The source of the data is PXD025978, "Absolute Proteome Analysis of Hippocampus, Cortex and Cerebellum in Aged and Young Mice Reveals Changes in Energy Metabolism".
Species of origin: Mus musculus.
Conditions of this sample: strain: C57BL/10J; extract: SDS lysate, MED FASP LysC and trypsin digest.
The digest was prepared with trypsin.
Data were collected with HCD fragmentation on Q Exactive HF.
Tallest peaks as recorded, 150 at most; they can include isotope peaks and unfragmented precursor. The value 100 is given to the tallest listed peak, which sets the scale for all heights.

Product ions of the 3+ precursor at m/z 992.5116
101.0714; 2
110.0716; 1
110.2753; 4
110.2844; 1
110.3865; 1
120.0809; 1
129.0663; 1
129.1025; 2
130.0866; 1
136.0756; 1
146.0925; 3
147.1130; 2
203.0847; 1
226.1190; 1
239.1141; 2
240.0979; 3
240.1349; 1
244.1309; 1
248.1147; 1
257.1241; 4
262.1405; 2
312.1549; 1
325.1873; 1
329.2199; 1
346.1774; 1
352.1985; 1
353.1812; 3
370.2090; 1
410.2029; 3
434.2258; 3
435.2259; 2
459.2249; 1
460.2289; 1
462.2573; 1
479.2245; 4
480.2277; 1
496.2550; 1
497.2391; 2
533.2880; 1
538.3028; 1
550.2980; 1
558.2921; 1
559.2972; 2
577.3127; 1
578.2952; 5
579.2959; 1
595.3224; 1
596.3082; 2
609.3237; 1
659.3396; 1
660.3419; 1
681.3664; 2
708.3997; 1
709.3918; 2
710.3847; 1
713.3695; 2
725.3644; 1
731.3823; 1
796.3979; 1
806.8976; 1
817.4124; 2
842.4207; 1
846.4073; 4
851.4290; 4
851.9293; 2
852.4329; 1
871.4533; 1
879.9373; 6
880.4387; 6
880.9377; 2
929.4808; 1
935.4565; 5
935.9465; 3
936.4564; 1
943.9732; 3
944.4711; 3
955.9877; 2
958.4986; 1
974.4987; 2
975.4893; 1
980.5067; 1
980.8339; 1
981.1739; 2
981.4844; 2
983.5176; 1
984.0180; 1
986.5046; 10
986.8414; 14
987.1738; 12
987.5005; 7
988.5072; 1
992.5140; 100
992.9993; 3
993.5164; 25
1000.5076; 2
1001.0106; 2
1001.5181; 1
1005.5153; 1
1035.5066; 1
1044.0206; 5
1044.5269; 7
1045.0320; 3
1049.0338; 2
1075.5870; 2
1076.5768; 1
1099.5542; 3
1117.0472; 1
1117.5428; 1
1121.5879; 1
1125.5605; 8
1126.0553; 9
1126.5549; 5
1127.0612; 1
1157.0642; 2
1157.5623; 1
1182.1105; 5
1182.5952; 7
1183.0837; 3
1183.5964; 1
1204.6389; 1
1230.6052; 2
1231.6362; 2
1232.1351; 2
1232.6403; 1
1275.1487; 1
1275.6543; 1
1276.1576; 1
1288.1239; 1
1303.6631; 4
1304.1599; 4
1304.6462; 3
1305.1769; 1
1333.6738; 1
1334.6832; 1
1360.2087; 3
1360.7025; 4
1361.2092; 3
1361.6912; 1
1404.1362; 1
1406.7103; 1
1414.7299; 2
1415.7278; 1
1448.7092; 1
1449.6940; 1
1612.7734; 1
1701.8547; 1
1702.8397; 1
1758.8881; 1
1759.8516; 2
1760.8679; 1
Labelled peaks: y1 +K at 147.1130, y2 +D at 262.1405, y4 +SI at 462.2573, y5 +F at 609.3237, y6 +V at 708.3997, y9 +PRN at 1075.5870, y9²⁺ at 538.3028, y10 +E at 1204.6389, y11 +E at 1333.6738, y12 +D at 1448.7092, y15 +PGV at 1701.8547, y15²⁺ at 851.4290, y16 +G at 1758.8881, y16²⁺ at 879.9373, y17²⁺ +Q at 943.9732, y18²⁺ +I at 1000.5076, y19²⁺ +S at 1044.0206, y20²⁺ +Y at 1125.5605, y21²⁺ +I at 1182.1105, y22²⁺ +V at 1231.6362, y23²⁺ +S at 1275.1487, y24²⁺ +G at 1303.6631, y25²⁺ +L at 1360.2087, b2 +QQ at 257.1241, b3 +L at 370.2090, y1-H2O at 129.1025, y1-NH3 at 130.0866, y2-H2O at 244.1309, y15-H2O²⁺ at 842.4207, y17-NH3²⁺ at 935.4565, y19-NH3²⁺ at 1035.5066, y20-NH3²⁺ at 1117.0472, b2-H2O at 239.1141, b2-NH3 at 240.0979, b3-H2O at 352.1985, b3-NH3 at 353.1812, b4-NH3 at 410.2029, b5-H2O at 496.2550, b5-NH3 at 497.2391, b6-H2O at 595.3224, b6-NH3 at 596.3082, b7-NH3 at 709.3918, b9-H2O at 958.4986, b26-NH3²⁺ at 1406.7103, a1 at 101.0714, parent-H2O³⁺ at 986.5046, parent³⁺ at 992.5140, immonium F at 120.0809, immonium Y at 136.0756, y15²⁺ isotope at 851.9293, y15²⁺ 2nd isotope at 852.4329, y16²⁺ isotope at 880.4387, y16²⁺ 2nd isotope at 880.9377, y17²⁺ isotope at 944.4711, parent-H2O³⁺ isotope at 986.8414, parent-H2O³⁺ 2nd isotope at 987.1738, parent-H2O³⁺ 3rd isotope at 987.5005, y18²⁺ isotope at 1001.0106, y18²⁺ 2nd isotope at 1001.5181, y19²⁺ isotope at 1044.5269, y19²⁺ 2nd isotope at 1045.0320, y20-NH3²⁺ isotope at 1117.5428, y20²⁺ isotope at 1126.0553, y20²⁺ 2nd isotope at 1126.5549, y20²⁺ 3rd isotope at 1127.0612, y22²⁺ isotope at 1232.1351, y22²⁺ 2nd isotope at 1232.6403, y23²⁺ isotope at 1275.6543, y23²⁺ 2nd isotope at 1276.1576, y24²⁺ isotope at 1304.1599, y11 isotope at 1334.6832, y25²⁺ isotope at 1360.7025, y25²⁺ 2nd isotope at 1361.2092
Sequences that fit:
  QQLGSVIYSIQGPGVDEEPRNVFSIDK | 0.99
Molecular formula: C131H207N35O44
Monoisotopic mass: 2974.5036 Da
Cleavages seen: 20 of 26
Protein match: Cadherin-15 (Cdh15, P33146)
Location: 72-98
Protein's organism: Mus musculus
Order not shown by the fragments: P13-V15, P19-N21, S24-I25